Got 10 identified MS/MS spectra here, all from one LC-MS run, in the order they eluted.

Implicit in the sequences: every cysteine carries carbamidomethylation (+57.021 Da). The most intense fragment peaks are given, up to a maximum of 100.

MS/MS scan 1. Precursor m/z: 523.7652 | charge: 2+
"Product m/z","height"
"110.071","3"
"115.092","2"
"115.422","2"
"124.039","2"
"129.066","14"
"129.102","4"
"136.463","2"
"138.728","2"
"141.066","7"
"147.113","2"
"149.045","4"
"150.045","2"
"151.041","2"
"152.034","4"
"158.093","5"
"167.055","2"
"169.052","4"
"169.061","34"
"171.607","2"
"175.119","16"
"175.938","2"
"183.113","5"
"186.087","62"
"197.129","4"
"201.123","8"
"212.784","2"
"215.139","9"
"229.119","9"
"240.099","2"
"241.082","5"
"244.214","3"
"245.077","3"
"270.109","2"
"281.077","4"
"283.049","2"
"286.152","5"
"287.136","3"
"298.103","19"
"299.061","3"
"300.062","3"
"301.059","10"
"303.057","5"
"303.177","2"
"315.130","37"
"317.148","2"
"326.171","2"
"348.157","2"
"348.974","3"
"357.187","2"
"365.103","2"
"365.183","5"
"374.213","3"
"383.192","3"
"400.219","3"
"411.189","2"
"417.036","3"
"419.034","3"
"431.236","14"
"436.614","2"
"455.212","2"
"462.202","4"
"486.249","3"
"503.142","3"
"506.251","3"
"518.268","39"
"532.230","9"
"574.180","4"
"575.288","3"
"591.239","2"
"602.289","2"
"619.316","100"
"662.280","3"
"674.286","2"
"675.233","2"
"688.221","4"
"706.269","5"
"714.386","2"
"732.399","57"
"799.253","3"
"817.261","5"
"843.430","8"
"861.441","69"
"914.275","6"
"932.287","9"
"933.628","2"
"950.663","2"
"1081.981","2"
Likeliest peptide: GQEITSGAQR, 99%
Chemical formula: C41H71N15O17
Theoretical neutral mass: 1045.5152 Da
Peak annotations: 129.066: int GA | 158.093: a2 | 169.061: b2-NH3 | 175.119: y1 | 186.087: b2 | 197.129: int IT-H2O | 215.139: int IT | 286.152: y2-NH3 | 287.136: a3 | 298.103: b3-NH3 | 303.177: y2 | 315.130: b3 | 357.187: y3-NH3 | 374.213: y3 | 411.189: b4-NH3 | 431.236: y4 | 486.249: y9-H2O²⁺ | 518.268: y5 | 602.289: y6-NH3 | 619.316: y6 | 714.386: y7-H2O | 732.399: y7 | 843.430: y8-H2O | 861.441: y8

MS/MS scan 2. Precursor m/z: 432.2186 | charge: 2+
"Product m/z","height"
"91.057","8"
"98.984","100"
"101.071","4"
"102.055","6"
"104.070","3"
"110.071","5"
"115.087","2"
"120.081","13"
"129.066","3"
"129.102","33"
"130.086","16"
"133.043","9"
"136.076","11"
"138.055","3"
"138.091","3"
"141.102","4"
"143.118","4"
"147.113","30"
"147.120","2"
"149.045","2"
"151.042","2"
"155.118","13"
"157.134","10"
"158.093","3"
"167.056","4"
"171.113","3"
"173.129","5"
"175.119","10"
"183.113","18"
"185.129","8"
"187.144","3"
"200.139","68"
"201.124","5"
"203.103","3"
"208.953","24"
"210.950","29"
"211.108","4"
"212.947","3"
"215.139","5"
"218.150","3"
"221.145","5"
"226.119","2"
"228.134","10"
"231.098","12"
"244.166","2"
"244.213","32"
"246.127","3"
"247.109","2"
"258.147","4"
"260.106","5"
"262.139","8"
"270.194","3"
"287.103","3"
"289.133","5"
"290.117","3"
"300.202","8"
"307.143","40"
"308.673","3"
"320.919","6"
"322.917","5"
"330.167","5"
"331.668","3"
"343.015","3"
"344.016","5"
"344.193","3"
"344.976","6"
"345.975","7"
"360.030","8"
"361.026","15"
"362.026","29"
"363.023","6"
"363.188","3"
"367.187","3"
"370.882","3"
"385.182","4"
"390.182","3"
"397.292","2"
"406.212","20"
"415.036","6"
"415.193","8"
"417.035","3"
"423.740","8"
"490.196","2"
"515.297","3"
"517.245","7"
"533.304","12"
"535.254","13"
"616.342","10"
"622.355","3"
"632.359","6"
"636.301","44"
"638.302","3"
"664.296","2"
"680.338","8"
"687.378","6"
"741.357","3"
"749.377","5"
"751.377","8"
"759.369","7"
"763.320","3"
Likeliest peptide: NLTEVCK, 99%
Chemical formula: C35H62N10O13S
Theoretical neutral mass: 862.4219 Da
Peak annotations: 102.055: immonium E | 129.102: y1-H2O | 130.086: y1-NH3 | 133.043: immonium C(cam) | 147.113: y1 | 200.139: a2 | 211.108: b2-NH3 | 228.134: b2 | 289.133: y2-H2O | 290.117: y2-NH3 | 307.143: y2 | 330.167: int TEV | 406.212: y3 | 490.196: int TEVC | 517.245: y4-H2O | 535.254: y4 | 636.301: y5

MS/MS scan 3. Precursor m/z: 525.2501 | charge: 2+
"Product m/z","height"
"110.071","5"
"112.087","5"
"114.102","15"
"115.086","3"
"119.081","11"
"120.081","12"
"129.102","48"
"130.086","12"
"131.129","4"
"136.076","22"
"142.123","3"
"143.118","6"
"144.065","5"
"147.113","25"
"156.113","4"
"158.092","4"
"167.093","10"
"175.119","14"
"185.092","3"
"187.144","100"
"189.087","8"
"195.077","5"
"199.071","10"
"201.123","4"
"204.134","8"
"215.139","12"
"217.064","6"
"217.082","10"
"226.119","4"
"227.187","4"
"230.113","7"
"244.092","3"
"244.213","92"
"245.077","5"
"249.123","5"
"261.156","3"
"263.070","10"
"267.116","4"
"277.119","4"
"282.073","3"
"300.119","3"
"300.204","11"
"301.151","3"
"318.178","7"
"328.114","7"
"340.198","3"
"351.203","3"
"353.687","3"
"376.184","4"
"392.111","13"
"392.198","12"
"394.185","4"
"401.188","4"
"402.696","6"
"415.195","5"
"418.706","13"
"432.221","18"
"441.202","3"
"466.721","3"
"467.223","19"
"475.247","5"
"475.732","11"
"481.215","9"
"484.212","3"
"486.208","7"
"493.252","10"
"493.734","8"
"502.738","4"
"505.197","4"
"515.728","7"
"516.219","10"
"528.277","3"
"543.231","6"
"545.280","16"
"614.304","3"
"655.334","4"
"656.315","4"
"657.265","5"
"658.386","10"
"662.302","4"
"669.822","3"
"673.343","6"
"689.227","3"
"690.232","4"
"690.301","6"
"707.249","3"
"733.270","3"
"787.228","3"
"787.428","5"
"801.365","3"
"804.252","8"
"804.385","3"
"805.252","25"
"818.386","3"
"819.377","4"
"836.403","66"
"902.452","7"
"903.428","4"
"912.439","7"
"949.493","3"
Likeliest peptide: M(+15.99)DELINGNK, 90%
Chemical formula: C42H72N12O17S
Theoretical neutral mass: 1048.4859 Da
Peak annotations: 129.102: y1-H2O | 130.086: y1-NH3 | 147.113: y1 | 199.071: b2-CH4SO | 261.156: y2 | 263.070: b2 | 301.151: y3-NH3 | 318.178: y3 | 328.114: b3-CH4SO | 392.111: b3 | 415.195: y4-NH3 | 432.221: y4 | 493.252: p-CH4SO²⁺ | 505.197: b4 | 528.277: y5-NH3 | 658.386: y6 | 787.428: y7 | 902.452: y8

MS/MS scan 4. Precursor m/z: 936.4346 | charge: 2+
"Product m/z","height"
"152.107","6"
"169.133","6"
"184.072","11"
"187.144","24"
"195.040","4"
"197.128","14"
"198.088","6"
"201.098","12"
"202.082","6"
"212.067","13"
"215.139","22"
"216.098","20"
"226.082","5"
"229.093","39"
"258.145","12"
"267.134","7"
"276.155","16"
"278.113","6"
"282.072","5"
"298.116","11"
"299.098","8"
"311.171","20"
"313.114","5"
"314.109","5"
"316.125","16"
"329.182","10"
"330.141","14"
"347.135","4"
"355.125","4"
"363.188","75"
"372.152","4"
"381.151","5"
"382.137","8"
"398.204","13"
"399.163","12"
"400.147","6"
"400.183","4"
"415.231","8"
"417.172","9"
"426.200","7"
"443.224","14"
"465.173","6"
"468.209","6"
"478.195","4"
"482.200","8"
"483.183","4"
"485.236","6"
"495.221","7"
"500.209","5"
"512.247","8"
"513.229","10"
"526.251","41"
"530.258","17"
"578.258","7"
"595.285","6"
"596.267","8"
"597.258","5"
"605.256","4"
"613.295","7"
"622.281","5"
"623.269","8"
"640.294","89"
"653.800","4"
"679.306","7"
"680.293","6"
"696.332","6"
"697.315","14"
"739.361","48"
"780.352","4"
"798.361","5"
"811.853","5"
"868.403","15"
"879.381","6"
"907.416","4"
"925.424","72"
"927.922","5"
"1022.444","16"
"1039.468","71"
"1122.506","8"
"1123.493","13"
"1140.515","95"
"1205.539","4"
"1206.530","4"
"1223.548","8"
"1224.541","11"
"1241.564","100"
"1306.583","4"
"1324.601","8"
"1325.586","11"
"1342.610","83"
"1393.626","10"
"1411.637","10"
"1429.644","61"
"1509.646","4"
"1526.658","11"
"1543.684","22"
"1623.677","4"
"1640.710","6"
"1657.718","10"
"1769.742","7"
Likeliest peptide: LTNNSTTTNGEVNYSEK, 99%
Chemical formula: C76H122N22O33
Theoretical neutral mass: 1870.8545 Da
Peak annotations: 184.072: int NS-H2O | 187.144: a2 | 197.128: b2-H2O | 198.088: int TN-H2O | 201.098: int NN-CO | 202.082: int NS | 215.139: b2 | 216.098: int TN | 229.093: int NN | 258.145: y2-H2O | 276.155: y2 | 278.113: int NY | 298.116: int NNS-H2O | 311.171: b3-H2O | 316.125: int NNS | 329.182: b3 | 330.141: int TNN | 363.188: y3 | 400.183: int NGEV | 415.231: a4 | 417.172: int TNNS | 426.200: b4-NH3 | 443.224: b4 | 512.247: b5-H2O | 513.229: b5-NH3 | 526.251: y4 | 530.258: b5 | 613.295: b6-H2O | 622.281: y5-H2O | 623.269: y5-NH3 | 640.294: y5 | 739.361: y6 | 868.403: y7 | 907.416: y8-H2O | 925.424: y8 | 927.922: p-NH3²⁺ | 1022.444: y9-NH3 | 1039.468: y9 | 1122.506: y10-H2O | 1123.493: y10-NH3 | 1140.515: y10 | 1223.548: y11-H2O | 1224.541: y11-NH3 | 1241.564: y11 | 1324.601: y12-H2O | 1325.586: y12-NH3 | 1342.610: y12 | 1411.637: y13-H2O | 1429.644: y13 | 1526.658: y14-NH3 | 1543.684: y14 | 1640.710: y15-NH3 | 1657.718: y15

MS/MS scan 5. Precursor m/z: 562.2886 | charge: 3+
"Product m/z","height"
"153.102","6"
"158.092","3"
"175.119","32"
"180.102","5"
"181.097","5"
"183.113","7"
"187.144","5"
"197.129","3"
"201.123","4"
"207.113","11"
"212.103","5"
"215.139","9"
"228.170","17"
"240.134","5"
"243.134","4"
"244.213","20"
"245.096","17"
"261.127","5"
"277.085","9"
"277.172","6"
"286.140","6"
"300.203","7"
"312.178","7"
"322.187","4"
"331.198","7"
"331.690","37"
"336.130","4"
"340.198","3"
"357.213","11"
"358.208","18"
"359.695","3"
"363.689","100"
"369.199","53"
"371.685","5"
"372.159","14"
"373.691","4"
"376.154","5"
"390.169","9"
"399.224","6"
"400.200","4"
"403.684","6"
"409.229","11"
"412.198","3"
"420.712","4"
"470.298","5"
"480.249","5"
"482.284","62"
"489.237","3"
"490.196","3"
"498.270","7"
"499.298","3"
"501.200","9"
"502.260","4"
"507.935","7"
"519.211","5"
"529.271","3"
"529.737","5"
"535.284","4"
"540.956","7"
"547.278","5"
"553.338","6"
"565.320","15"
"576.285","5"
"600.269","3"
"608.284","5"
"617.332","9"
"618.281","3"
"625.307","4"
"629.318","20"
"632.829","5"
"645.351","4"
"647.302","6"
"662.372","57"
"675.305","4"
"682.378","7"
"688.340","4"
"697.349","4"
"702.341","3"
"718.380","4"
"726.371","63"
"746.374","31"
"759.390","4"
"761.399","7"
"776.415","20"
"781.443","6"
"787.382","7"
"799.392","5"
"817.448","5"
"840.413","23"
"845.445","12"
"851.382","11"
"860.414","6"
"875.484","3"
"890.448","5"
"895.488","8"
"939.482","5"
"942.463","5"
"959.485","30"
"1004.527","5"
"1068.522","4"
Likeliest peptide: VKELM(+15.99)EVNPM(+15.99)IGHR, 99%
Chemical formula: C71H121N21O22S2
Theoretical neutral mass: 1683.8436 Da
Peak annotations: 158.092: y1-NH3 | 175.119: y1 | 212.103: int NP | 215.139: int EL-CO | 228.170: b2 | 243.134: int EL | 245.096: int PM(+15.99) | 261.127: int LM(+15.99) | 277.085: int M(+15.99)E | 312.178: y2 | 331.690: y6-CH4SO²⁺ | 357.213: b3 | 363.689: y6²⁺ | 369.199: y3 | 372.159: int ELM(+15.99)-H2O | 373.691: b6²⁺ | 376.154: int M(+15.99)EV | 390.169: int ELM(+15.99) | 412.198: y7-NH3²⁺ | 420.712: y7²⁺ | 470.298: b4 | 480.249: b8²⁺ | 482.284: y4 | 489.237: int LM(+15.99)EV | 490.196: int M(+15.99)EVN | 519.211: int ELM(+15.99)E | 540.956: p-CH4SO³⁺ | 553.338: b5-CH4SO | 565.320: y5-CH4SO | 576.285: y10-CH4SO²⁺ | 608.284: y10²⁺ | 617.332: b5 | 629.318: y5 | 662.372: y6-CH4SO | 682.378: b6-CH4SO | 718.380: a6 | 726.371: y6 | 746.374: b6 | 776.415: y7-CH4SO | 781.443: b7-CH4SO | 817.448: a7 | 840.413: y7 | 845.445: b7 | 875.484: y8-CH4SO | 895.488: b8-CH4SO | 939.482: y8 | 942.463: b8-NH3 | 959.485: b8 | 1004.527: y9-CH4SO | 1068.522: y9

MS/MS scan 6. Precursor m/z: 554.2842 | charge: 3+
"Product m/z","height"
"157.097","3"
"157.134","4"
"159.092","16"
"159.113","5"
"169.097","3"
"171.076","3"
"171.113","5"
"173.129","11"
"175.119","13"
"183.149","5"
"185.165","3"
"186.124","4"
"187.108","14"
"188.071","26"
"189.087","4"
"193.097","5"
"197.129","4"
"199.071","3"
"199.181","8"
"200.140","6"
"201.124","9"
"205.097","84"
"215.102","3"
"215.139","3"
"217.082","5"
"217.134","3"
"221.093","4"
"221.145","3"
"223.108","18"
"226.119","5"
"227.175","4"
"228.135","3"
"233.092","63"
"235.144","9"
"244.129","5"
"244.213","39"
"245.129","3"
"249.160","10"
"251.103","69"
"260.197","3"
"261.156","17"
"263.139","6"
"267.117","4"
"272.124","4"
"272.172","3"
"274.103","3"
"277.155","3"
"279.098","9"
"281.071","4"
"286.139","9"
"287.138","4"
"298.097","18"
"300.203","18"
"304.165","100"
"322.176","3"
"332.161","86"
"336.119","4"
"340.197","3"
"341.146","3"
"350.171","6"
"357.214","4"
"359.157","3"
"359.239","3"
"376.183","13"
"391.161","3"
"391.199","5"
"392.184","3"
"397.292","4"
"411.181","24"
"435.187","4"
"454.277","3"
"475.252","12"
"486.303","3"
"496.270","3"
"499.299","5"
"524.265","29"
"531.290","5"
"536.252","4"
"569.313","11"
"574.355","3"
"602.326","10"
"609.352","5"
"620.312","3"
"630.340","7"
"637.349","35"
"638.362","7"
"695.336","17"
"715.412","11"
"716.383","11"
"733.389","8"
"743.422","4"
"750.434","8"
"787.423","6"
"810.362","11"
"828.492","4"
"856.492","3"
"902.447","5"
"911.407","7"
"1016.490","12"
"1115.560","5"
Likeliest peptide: CHIILLTDGYVDNK, 99%
Chemical formula: C73H117N19O23S
Theoretical neutral mass: 1659.8290 Da
Peak annotations: 244.129: y2-NH3 | 261.156: y2 | 298.097: b2 | 359.157: y3-NH3 | 376.183: y3 | 411.181: b3 | 475.252: y4 | 496.270: a4 | 524.265: b4 | 609.352: a5 | 637.349: b5 | 695.336: y6 | 750.434: b6 | 810.362: y7 | 911.407: y8
Probable second peptide in the scan: LGDVYVNDAFGTVHR, 3+, precursor 554.95. Ions: 171.113: b2 | 175.119: y1 | 286.139: b3 | 569.313: y5 | 716.383: y6 | 787.423: y7 | 902.447: y8 | 1016.490: y9 | 1115.560: y10

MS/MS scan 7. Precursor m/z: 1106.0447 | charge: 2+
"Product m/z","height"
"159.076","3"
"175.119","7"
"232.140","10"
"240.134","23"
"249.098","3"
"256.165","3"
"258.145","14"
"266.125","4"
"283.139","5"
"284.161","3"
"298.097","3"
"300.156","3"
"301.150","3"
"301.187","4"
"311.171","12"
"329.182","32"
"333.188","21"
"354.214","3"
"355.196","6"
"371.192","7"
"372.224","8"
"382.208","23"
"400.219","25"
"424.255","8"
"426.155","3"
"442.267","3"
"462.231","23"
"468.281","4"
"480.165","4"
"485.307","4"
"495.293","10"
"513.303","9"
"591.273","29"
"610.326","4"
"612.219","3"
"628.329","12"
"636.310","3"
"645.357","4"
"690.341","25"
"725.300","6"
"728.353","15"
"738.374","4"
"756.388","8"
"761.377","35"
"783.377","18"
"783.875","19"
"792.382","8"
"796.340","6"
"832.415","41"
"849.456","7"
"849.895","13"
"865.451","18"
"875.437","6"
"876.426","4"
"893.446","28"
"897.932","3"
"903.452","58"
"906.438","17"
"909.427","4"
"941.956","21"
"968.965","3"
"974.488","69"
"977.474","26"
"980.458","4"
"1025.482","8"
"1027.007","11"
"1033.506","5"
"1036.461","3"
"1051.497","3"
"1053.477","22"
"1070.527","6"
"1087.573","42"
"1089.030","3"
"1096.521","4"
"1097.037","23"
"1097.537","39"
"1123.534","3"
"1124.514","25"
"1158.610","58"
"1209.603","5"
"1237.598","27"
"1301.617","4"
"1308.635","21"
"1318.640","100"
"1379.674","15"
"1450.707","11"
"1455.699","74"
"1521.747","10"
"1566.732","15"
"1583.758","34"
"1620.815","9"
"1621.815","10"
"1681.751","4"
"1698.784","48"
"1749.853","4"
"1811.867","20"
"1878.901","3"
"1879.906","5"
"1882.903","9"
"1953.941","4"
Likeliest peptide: ASVAALDQHCALAAAAVEETGR, 99%
Chemical formula: C91H151N29O33S
Theoretical neutral mass: 2210.0750 Da
Peak annotations: 159.076: b2 | 175.119: y1 | 232.140: y2 | 240.134: b3-H2O | 256.165: int AAL | 258.145: b3 | 266.125: int QH | 298.097: int HC | 300.156: int ALD | 301.187: a4 | 311.171: b4-H2O | 329.182: b4 | 333.188: y3 | 371.192: int AALD | 372.224: a5 | 382.208: b5-H2O | 400.219: b5 | 426.155: int QHC | 462.231: y4 | 485.307: a6 | 495.293: b6-H2O | 513.303: b6 | 591.273: y5 | 628.329: b7 | 690.341: y6 | 728.353: y14²⁺ | 738.374: b8-H2O | 756.388: b8 | 761.377: y7 | 783.377: y15-H2O²⁺ | 783.875: y15-NH3²⁺ | 792.382: y15²⁺ | 832.415: y8 | 849.895: y16²⁺ | 865.451: a9 | 875.437: b18²⁺ | 876.426: b9-NH3 | 893.446: b9 | 897.932: y17-NH3²⁺ | 903.452: y9 | 906.438: y17²⁺ | 941.956: y18²⁺ | 968.965: y19-NH3²⁺ | 974.488: y10 | 977.474: y19²⁺ | 1025.482: a10 | 1027.007: y20²⁺ | 1053.477: b10 | 1070.527: y21²⁺ | 1087.573: y11 | 1096.521: a11 | 1097.037: p-H2O²⁺ | 1097.537: p-NH3²⁺ | 1124.514: b11 | 1158.610: y12 | 1209.603: a12 | 1237.598: b12 | 1301.617: y13-NH3 | 1308.635: b13 | 1318.640: y13 | 1379.674: b14 | 1450.707: b15 | 1455.699: y14 | 1521.747: b16 | 1566.732: y15-NH3 | 1583.758: y15 | 1620.815: b17 | 1621.815: b17 M+1 | 1681.751: y16-NH3 | 1698.784: y16 | 1749.853: b18 | 1811.867: y17 | 1878.901: b19 | 1879.906: b19 M+1 | 1882.903: y18 | 1953.941: y19

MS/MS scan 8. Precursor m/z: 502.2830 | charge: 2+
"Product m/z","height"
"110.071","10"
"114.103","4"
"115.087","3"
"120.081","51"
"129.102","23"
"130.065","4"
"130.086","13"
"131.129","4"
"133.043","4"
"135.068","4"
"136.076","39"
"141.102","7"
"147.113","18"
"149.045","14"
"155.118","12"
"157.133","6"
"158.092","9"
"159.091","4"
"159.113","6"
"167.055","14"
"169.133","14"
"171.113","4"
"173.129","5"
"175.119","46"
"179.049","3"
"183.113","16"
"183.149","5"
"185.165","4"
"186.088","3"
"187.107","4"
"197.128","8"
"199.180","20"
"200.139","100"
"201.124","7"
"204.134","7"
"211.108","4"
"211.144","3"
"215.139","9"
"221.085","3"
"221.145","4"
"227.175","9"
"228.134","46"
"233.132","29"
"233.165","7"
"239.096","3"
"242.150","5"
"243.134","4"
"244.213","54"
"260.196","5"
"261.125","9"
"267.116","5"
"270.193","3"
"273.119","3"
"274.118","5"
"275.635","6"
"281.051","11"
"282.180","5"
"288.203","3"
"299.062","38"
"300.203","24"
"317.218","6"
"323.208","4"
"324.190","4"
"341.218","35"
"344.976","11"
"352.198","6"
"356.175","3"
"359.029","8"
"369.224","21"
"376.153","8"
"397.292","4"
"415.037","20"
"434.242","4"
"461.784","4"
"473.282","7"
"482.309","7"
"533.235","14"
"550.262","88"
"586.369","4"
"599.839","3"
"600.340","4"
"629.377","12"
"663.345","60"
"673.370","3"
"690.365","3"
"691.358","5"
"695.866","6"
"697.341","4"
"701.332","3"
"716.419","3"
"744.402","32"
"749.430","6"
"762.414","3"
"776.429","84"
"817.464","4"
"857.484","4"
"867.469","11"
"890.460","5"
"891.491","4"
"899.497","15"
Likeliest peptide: NLLLPYDR, 95%
Chemical formula: C46H74N12O13
Theoretical neutral mass: 1002.5498 Da
Peak annotations: 136.076: immonium Y | 158.092: y1-NH3 | 175.119: y1 | 183.149: int LP-CO | 199.180: int LL-CO | 200.139: a2 | 211.108: b2-NH3 | 211.144: int LP | 227.175: int LL | 228.134: b2 | 261.125: int PY | 273.119: y2-NH3 | 275.635: y4²⁺ | 323.208: b3-H2O | 324.190: b3-NH3 | 341.218: b3 | 376.153: int PYD | 533.235: y4-NH3 | 550.262: y4 | 663.345: y5 | 776.429: y6

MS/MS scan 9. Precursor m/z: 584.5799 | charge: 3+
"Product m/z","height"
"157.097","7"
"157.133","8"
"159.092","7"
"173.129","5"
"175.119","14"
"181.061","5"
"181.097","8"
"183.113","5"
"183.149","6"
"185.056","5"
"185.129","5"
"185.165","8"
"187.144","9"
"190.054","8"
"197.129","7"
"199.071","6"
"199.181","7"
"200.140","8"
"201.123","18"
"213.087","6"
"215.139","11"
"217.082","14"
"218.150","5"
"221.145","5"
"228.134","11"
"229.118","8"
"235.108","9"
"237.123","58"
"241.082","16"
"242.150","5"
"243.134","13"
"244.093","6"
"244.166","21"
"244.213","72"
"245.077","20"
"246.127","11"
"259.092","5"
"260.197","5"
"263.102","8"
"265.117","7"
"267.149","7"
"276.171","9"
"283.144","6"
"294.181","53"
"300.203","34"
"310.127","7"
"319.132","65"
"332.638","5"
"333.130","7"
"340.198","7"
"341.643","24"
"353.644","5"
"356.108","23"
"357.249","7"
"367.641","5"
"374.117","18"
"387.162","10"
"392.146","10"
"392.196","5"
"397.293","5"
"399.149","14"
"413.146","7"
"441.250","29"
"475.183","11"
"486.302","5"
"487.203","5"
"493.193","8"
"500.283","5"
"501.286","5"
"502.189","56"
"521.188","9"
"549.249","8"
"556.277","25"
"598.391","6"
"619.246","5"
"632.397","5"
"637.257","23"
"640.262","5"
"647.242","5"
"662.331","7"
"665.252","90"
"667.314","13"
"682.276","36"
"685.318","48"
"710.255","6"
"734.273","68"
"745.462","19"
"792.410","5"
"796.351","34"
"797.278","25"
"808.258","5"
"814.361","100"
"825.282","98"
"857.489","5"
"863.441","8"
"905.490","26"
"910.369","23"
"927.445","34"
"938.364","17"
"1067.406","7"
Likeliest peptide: DDRDYCIEEDFFK, 99%
Chemical formula: C76H106N18O28S
Theoretical neutral mass: 1750.7145 Da
Peak annotations: 276.171: y2-H2O | 294.181: y2 | 333.130: b5²⁺ | 356.108: int EED-H2O | 374.117: int EED | 387.162: b3 | 392.146: int EDF | 413.146: b6²⁺ | 441.250: y3 | 487.203: int IEED | 502.189: b4 | 521.188: int EEDF | 556.277: y4 | 637.257: a5 | 647.242: b5-H2O | 665.252: b5 | 667.314: y5-H2O | 685.318: y5 | 796.351: y6-H2O | 808.258: b6-NH3 | 814.361: y6 | 825.282: b6 | 910.369: a7 | 927.445: y7 | 938.364: b7 | 1067.406: b8

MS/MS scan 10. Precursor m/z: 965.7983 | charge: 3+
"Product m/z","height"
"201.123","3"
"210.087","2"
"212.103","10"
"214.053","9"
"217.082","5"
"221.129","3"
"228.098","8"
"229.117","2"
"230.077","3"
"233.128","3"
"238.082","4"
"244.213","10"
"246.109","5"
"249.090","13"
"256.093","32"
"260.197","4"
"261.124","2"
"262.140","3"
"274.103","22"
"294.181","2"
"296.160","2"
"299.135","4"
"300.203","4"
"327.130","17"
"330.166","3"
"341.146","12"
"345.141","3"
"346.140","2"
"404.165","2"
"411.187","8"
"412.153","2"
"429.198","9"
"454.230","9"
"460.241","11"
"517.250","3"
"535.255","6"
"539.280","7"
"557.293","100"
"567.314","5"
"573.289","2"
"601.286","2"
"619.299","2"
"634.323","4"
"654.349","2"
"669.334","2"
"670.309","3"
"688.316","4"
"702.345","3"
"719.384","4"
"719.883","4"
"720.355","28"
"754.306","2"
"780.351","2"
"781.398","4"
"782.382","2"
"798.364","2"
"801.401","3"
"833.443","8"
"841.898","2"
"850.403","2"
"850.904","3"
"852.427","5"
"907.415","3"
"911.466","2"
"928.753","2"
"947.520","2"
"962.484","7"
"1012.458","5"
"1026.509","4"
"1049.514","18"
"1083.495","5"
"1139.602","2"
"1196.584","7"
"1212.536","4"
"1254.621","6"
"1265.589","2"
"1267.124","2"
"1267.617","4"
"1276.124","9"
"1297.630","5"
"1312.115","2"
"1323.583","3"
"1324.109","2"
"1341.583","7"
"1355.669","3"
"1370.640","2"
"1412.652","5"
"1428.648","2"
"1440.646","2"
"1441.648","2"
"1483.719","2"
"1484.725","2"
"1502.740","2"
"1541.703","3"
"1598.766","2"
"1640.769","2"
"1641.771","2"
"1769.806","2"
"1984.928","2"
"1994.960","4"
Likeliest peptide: DGTAPNELLSKEDLDTFSEIYPPTDK, 99%
Chemical formula: C127H195N29O48
Theoretical neutral mass: 2894.3709 Da
Peak annotations: 201.123: int LS | 212.103: int PN | 217.082: int DT | 229.117: int DL | 233.128: int YP-CO | 246.109: a3 | 256.093: b3-H2O | 261.124: int YP | 262.140: y2 | 274.103: b3 | 296.160: int PPT | 327.130: b4-H2O | 330.166: int LDT | 341.146: int PNE | 345.141: b4 | 411.187: int PPTD | 454.230: int PNEL | 460.241: y4 | 539.280: y5-H2O | 557.293: y5 | 567.314: int PNELL | 654.349: int PNELLS | 702.345: y6-H2O | 720.355: y6 | 780.351: b8-H2O | 798.364: b8 | 833.443: y7 | 841.898: b16-NH3²⁺ | 850.403: b16²⁺ | 850.904: b16²⁺ M+1 | 962.484: y8 | 1049.514: y9 | 1196.584: y10 | 1267.617: y22-NH3²⁺ | 1276.124: y22²⁺ | 1297.630: y11 | 1370.640: b13 | 1412.652: y12 | 1483.719: b14 | 1484.725: b14 M+1 | 1598.766: b15 | 1640.769: y14 | 1641.771: y14 M+1 | 1769.806: y15 | 1984.928: y17
Probable second peptide in the scan: TM(+15.99)YENVDDKLQTVEEACAFVCDIK, 3+, precursor 965.44. Ions: 249.090: b2 | 260.197: y2 | 412.153: b3 | 535.255: y4 | 634.323: y5 | 754.306: b6 | 852.427: y7 | 1012.458: y8 | 1083.495: y9 | 1212.536: y10 | 1341.583: y11 | 1440.646: y12 | 1541.703: y13

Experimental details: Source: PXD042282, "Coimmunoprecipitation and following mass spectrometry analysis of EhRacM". The sample originates from Entamoeba histolytica HM-1:IMSS. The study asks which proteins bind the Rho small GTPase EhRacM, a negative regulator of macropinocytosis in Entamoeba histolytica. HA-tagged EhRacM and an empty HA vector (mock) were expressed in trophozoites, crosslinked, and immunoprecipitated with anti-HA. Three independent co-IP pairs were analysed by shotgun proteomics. Conditions of this sample: strain: HM-1:IMSS; material: trophozoites; genotype: empty vector (pEhEx-HA mock); treatment: DSP crosslinking; medium: BIS medium; extract: anti-HA co-immunoprecipitation eluate. Cleavage enzyme: trypsin. What were the spectra measured on? Orbitrap Fusion Lumos.